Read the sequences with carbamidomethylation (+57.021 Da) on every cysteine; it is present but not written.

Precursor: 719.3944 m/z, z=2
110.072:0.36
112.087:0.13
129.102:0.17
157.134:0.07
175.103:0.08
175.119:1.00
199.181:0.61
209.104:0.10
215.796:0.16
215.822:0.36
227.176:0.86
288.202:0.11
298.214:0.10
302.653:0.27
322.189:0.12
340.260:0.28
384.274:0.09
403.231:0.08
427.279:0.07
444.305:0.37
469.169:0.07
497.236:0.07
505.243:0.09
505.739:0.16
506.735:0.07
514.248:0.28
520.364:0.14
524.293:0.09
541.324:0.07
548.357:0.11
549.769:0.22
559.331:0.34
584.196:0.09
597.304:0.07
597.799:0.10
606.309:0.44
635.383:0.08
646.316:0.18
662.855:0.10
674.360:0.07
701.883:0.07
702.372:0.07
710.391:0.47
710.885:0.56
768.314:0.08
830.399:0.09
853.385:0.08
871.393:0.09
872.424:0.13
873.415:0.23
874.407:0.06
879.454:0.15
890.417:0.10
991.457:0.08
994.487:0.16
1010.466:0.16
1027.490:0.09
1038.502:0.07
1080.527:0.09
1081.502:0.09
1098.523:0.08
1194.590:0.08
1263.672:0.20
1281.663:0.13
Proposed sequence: IILAHSEDDLRR - 99%
Calculated monoisotopic mass: 1436.7736 Da
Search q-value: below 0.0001
Neutral mass: 1436.774 Da
Residues the ladder does not order: L10-R11
Labelled peaks: [(175.12, "y1"), (227.18, "b2"), (199.18, "a2"), (710.89, "p-NH3++"), (710.39, "p-H2O++"), (606.31, "y10++"), (444.31, "y3"), (110.07, "immonium H"), (559.33, "y4"), (514.25, "y8++"), (340.26, "b3"), (873.42, "y7-NH3"), (549.77, "y9++"), (1263.67, "b11"), (505.74, "y8-NH3++"), (994.49, "b9"), (1010.47, "y8-NH3"), (879.45, "b8"), (520.36, "a5"), (112.09, "immonium R-NH3"), (872.42, "y7-H2O"), (322.19, "LAH internal"), (548.36, "b5"), (298.21, "ILA internal"), (597.80, "y10-NH3++"), (209.10, "AH internal"), (662.86, "y11++"), (1081.50, "y9-NH3"), (505.24, "y8-H2O++"), (1027.49, "y8"), (1080.53, "y9-H2O"), (1194.59, "y10-NH3"), (635.38, "b6"), (1098.52, "y9"), (674.36, "y5"), (427.28, "y3-NH3"), (469.17, "HSED internal"), (597.30, "y10-H2O++"), (541.32, "y4-H2O")]

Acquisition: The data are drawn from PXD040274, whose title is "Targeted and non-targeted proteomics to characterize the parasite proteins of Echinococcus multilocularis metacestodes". The biological source of the sample is Echinococcus multilocularis. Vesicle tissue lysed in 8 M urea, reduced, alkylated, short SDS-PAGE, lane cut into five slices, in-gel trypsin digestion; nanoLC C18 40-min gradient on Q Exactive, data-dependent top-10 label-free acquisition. Conditions of this sample: material: metacestode vesicle tissue; method: nanoLC C18, Q Exactive, data-dependent label-free. Protease used: trypsin. Fragmentation = HCD.